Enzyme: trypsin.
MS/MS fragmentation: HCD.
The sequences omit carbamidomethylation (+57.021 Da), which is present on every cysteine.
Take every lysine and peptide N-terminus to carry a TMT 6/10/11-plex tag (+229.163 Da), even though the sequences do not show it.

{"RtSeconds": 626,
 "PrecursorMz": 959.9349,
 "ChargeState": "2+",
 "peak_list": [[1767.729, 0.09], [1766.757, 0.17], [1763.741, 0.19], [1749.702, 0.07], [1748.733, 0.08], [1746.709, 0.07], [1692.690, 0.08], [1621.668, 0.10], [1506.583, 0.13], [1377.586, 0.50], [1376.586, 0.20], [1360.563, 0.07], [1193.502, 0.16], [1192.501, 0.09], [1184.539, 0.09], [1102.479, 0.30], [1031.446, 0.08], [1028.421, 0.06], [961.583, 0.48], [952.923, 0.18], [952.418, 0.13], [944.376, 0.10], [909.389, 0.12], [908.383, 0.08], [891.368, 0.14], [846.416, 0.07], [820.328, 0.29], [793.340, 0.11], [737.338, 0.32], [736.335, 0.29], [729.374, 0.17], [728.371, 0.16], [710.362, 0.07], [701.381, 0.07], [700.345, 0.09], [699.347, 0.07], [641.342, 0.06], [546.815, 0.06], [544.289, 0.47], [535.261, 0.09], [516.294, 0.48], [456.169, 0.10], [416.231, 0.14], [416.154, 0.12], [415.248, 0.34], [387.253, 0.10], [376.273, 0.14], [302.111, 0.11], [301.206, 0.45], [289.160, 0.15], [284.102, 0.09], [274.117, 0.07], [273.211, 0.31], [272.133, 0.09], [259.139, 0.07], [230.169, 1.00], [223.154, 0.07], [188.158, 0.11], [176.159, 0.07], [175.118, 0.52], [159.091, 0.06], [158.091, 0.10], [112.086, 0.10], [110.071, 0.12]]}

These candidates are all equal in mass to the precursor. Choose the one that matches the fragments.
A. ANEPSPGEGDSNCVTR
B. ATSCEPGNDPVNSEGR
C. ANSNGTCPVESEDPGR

Option A. Series b and y, matched ions: 9 for A, 2 for B and 3 for C.

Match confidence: 99%
Annotation:
ion	m/z
imm. R-NH3	112.086
y1-NH3+	158.091
y1+	175.118
cleaved tag	230.169
y2-NH3+	259.139
a1+	273.211
b1+	301.206
a2+	387.253
b2+	415.248
int. PGEGD	456.169
a3+	516.294
y4+	535.261
b3+	544.289
b4+	641.342
b5-H2O+	710.362
b5+	728.371
y6+	736.335
y8+	908.383